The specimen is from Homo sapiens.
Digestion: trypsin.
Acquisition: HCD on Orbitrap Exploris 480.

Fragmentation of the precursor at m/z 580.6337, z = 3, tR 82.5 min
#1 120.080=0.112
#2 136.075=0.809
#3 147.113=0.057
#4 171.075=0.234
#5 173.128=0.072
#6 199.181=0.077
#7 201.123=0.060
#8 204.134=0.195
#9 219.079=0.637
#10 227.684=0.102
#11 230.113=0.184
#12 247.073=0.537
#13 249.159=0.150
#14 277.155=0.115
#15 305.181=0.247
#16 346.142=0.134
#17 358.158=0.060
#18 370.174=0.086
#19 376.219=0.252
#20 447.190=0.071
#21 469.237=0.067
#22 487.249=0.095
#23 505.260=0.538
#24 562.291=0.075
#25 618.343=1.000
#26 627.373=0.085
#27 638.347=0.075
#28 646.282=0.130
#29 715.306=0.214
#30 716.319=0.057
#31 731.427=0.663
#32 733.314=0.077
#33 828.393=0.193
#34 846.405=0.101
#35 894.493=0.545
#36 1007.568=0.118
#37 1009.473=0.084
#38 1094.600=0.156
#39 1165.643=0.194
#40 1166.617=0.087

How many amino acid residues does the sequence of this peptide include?
Residue count: 16.

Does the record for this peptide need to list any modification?
No, none.

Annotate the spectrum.
- y6, 618.343
- Y immonium, 136.075
- y7, 731.427
- a2, 219.079
- y8, 894.493
- y5, 505.260
- b2, 247.073
- y4, 376.219
- y3, 305.181
- b7-H2O, 715.306
- y2, 204.134
- y11, 1165.643
- b8-H2O, 828.393
- int TQ, 230.113
- y10, 1094.600
- int LY-CO, 249.159
- b3, 346.142
- b6, 646.282
- y9, 1007.568
- int LY, 277.155
- b8, 846.405
- y5-H2O, 487.249
- b9, 1009.473
- b7, 733.314
- y12-H2O++, 638.347
- int VT-CO, 173.128
- b4, 447.190
- int VT, 201.123
- y1, 147.113

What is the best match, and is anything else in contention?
{"DMVTQASLYLLEATGK": 0.99}